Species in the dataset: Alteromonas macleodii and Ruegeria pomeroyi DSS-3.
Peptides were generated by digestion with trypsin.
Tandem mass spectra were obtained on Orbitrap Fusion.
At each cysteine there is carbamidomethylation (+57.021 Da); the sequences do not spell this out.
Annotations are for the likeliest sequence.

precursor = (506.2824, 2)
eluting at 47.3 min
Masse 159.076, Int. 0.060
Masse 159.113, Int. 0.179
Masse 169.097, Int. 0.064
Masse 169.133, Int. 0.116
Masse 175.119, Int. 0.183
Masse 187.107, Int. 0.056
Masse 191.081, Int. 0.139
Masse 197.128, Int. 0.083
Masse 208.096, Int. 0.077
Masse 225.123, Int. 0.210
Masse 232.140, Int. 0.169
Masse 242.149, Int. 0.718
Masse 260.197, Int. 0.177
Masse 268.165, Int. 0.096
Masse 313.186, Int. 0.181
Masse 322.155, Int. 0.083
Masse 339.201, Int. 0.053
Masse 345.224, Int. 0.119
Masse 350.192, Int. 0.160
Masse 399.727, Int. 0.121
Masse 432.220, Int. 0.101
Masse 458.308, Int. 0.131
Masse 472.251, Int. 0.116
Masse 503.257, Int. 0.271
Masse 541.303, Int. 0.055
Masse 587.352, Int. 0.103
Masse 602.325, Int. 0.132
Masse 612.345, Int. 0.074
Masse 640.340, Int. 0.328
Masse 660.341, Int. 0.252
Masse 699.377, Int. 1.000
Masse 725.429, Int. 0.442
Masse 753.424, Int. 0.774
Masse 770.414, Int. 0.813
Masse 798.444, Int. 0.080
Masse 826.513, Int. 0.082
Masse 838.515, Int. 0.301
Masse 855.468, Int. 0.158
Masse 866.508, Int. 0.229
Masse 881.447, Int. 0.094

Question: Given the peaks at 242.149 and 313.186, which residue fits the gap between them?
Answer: gap=71.037; residue=alanine (A); residue mass=71.037

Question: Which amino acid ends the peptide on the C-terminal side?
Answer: Arginine, R.

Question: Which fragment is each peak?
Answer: 699.377 [y7]; 770.414 [y8]; 242.149 [b2]; 503.257 [y5]; 225.123 [b2-17]; 175.119 [y1]; 313.186 [b3]; 232.140 [y2]; 350.192 [y7(2+)]; 602.325 [y6]; 169.133 [PV-28 internal]; 432.220 [y4]; 268.165 [APV internal]; 881.447 [y9-17]; 197.128 [PV internal]; 169.097 [AP internal]; 339.201 [APVA internal]

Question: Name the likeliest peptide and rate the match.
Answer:
1. LQAPVAAEGR, 0.99
Probable co-eluting peptide: SVERPAIIK (2+, m/z 506.81): 187.107 [b2]; 260.197 [y2]; 472.251 [b4]; 640.340 [b6]; 753.424 [b7]; 826.513 [y7]; 866.508 [b8]